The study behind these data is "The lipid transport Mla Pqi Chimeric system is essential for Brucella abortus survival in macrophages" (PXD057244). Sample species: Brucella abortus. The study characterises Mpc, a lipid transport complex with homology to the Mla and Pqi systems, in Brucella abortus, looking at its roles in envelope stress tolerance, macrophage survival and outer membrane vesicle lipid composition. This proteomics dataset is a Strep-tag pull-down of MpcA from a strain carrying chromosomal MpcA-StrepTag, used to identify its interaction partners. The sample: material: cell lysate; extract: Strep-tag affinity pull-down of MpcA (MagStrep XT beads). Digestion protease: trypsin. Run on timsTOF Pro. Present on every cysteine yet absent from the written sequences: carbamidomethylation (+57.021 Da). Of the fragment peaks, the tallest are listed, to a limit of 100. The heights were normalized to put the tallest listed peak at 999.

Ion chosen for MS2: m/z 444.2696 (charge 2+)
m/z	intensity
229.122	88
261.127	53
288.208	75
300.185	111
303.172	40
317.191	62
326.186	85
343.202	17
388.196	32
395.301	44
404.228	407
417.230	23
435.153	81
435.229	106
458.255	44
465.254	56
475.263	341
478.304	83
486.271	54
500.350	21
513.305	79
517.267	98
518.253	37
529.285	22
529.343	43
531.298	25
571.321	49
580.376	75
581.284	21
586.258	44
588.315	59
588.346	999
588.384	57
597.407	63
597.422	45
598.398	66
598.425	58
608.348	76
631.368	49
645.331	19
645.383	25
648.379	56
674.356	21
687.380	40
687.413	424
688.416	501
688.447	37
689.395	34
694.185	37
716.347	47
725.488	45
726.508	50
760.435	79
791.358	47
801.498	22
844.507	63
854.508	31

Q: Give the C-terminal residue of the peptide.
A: Arginine, i.e. R.

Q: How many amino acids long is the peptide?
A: It contains 9 residues.

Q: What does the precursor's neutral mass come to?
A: Subtract 1.00728 from the m/z and multiply the result by 2: 886.525 Da.

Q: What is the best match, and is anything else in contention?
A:
1. SIVIASAAR 99%

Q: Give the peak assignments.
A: 317.191: y3+; 404.228: y4+; 475.263: y5+; 588.346: y6+; 687.413: y7+; 571.321: y6-NH3+